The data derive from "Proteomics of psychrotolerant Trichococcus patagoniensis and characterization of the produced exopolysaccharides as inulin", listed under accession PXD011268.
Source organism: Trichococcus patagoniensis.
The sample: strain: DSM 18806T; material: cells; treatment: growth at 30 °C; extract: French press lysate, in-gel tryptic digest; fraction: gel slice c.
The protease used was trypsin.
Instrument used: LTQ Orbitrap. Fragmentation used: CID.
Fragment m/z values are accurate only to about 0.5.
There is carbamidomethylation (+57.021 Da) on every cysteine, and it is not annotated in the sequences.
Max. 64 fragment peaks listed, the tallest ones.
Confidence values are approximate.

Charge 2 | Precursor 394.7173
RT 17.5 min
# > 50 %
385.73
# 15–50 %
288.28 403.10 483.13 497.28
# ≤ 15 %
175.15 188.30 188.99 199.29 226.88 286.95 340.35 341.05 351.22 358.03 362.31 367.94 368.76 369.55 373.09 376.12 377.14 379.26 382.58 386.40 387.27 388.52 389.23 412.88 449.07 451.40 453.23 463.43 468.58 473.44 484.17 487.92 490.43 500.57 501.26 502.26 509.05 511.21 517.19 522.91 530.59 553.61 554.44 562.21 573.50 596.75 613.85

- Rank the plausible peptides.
  QSGLDIR
Reliability: 90%
Other contenders: nothing close

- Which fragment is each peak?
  {"y1+": 175.15, "y2+": 288.28, "y3+": 403.10, "y5+": 573.50, "b5+": 501.26, "b5-H2O+": 483.13, "p-H2O++": 385.73, "b5+ iso1": 502.26}

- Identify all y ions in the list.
  y1, y2, y3 and y5.

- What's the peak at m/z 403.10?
  The annotation at m/z 403.10 is y3+, which stands for the last 3 residues (DIR), charge 1+.

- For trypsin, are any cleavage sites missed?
  None were missed.